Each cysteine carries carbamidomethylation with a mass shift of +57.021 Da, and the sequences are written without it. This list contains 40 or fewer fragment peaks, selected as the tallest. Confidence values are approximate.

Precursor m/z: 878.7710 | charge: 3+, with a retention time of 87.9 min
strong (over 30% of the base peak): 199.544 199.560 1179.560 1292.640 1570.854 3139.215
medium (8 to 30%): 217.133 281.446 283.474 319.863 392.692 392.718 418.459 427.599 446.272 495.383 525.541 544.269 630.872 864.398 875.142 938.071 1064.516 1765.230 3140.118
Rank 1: TPTSGNQLPFGELLDDFNELGTIR
Reliability: uncertain
Measured neutral mass: 2633.291 Da
Explained peaks:
446.272  y4+
1064.516  y9+
1179.560  y10+ +D
1292.640  y11+ +L
392.718  y7-H2O++

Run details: In terms of species, the sample is from Schistosoma mansoni. Proteins were cut into peptides with trypsin.